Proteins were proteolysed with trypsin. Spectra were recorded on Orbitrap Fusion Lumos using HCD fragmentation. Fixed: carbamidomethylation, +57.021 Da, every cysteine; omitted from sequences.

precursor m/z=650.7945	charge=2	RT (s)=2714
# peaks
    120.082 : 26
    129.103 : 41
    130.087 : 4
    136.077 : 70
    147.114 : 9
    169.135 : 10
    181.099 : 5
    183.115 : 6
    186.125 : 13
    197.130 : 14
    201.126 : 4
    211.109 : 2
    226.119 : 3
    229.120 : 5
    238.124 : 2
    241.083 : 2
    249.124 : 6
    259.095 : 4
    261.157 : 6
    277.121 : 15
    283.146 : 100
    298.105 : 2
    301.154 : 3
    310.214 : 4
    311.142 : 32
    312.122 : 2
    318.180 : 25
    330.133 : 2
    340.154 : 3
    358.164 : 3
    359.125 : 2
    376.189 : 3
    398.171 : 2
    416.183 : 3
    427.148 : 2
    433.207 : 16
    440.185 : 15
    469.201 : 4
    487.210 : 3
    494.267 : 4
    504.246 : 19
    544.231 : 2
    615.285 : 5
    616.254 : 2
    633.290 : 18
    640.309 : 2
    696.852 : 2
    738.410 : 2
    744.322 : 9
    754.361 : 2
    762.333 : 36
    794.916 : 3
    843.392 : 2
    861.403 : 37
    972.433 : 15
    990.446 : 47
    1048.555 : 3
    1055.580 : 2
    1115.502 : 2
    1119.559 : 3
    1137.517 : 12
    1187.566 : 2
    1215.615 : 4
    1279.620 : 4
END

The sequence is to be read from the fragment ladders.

The neutral mass is 1299.574 Da for the 2+ precursor at m/z 650.7945.

Series: y; read from: C-terminus; start: water plus a proton (19.018):
y1 147.114: +128.096 = K
y2 261.157: +114.043 = N
y3 318.180: +57.023 = G
y4 433.207: +115.027 = D
y5 504.246: +71.039 = A
y6 633.290: +129.044 = E
y7 762.333: +129.043 = E
y8 861.403: +99.070 = V
y9 990.446: +129.043 = E
y10 1137.517: +147.071 = F
Interval from the last y ion to the full peptide (MH+): 163.06 = Y

b series, N-terminal residue first, counted from a proton (1.007):
b2 311.142: +310.135 = a mass that would fit F + Y
b3 440.185: +129.043 = E

The matching peptide is YFEVEEADGNK; 1299.562 Da is its calculated mass.

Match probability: 99%
Peaks accounted for: 120.082 imm(F) | 129.103 y1-H2O | 130.087 y1-NH3 | 136.077 imm(Y) | 147.114 y1 | 201.126 internal-EV-CO | 211.109 internal-EV-H2O | 229.120 internal-EV | 241.083 internal-EE-H2O | 249.124 internal-FE-CO | 259.095 internal-EE | 261.157 y2 | 277.121 internal-FE | 283.146 a2 | 301.154 y3-NH3 | 311.142 b2 | 312.122 internal-EEA-H2O | 318.180 y3 | 330.133 internal-EEA | 340.154 internal-EVE-H2O | 358.164 internal-EVE | 376.189 internal-FEV | 416.183 y4-NH3 | 433.207 y4 | 440.185 b3 | 487.210 internal-EVEE | 504.246 y5 | 615.285 y6-H2O | 633.290 y6 | 744.322 y7-H2O | 762.333 y7 | 843.392 y8-H2O | 861.403 y8 | 972.433 y9-H2O | 990.446 y9 | 1137.517 y10